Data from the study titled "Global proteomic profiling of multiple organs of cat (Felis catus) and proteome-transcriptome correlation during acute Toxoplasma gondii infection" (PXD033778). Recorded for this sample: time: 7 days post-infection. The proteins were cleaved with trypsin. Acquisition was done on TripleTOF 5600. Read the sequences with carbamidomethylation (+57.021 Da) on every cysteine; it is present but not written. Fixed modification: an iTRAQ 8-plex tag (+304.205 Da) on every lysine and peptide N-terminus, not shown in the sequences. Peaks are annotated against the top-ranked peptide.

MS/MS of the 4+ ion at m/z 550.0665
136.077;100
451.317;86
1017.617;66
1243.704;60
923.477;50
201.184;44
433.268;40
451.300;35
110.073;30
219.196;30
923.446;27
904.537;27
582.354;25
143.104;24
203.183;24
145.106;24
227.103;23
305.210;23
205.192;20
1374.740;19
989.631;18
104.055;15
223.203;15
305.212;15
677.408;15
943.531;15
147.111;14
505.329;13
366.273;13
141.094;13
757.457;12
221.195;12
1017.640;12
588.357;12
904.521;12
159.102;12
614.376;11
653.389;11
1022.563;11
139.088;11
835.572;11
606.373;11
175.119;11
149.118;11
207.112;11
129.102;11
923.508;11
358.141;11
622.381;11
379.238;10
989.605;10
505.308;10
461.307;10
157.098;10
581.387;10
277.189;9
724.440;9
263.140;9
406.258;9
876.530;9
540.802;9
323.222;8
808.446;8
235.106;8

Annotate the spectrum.
| m/z | ion |
|---|---|
| 451.317 | y1 +K |
| 582.354 | y2 +M |
| 653.389 | y3 +A |
| 724.440 | y4 +A |
| 461.307 | b1 +R |
| 757.457 | b4 +PAQ |
| 379.238 | b4(2+) |
| 904.537 | b5 +F |
| 1017.617 | b6 +L |
| 1243.704 | b8 +PE |
| 1374.740 | b9 +M |
| 808.446 | b12(2+) +VAA |
| 876.530 | a5 |
| 358.141 | internal PEM |
| 104.055 | M immonium |
| 305.210 | tag ion |

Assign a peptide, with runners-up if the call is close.
1. RPAQFLPEMVAAMK (prob. 99%)

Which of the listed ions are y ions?
y1, y2, y3 and y4.

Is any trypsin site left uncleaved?
None present.

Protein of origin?
Leucine-rich repeat-containing protein 41 (LRRC41, A0ABI8A7Z0), residues 704 to 717.